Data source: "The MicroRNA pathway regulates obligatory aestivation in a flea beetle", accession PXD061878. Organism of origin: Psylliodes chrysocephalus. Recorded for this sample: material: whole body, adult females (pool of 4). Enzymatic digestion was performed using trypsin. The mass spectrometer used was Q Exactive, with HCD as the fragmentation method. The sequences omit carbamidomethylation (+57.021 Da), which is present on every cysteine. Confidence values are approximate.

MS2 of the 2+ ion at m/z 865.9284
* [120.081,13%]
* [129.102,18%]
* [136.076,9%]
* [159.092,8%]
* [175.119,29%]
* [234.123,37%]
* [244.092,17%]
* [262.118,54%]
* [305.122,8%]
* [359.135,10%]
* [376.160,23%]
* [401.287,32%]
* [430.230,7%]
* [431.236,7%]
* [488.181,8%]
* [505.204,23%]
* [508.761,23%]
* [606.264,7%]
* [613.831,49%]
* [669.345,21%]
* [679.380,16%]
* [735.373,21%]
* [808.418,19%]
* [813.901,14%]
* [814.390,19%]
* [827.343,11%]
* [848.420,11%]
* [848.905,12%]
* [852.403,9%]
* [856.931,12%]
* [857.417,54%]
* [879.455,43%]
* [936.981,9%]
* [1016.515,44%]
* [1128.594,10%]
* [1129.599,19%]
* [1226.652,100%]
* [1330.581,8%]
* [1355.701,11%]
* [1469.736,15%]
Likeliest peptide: NFNEPLHAEYDLIR [confident, 99%]
PTMs: none | Molecular formula: C78H115N21O24 | Intensity explained: 83% | Bond coverage: 10 of 13 | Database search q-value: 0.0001 | Taxon: Psylliodes chrysocephalus | Stretches of unproven order: N1-F2, Y10-D11
Fragment assignments:
y1 +R 175.119
y3 +LI 401.287
y5 +YD 679.380
y6 +E 808.418
y7 +A 879.455
y8 +H 1016.515
y8^2 508.761
y9 +L 1129.599
y10 +P 1226.652
y10^2 613.831
y11 +E 1355.701
y12 +N 1469.736
y12^2 735.373
b2 +NF 262.118
b3 +N 376.160
b4 +E 505.204
b7 +PLH 852.403
y11-H2O^2 669.345
b3-NH3 359.135
b4-NH3 488.181
a2 234.123
precursor-H2O^2 856.931
precursor-NH3^2 857.417
int(NE) 244.092
immonium F 120.081
immonium Y 136.076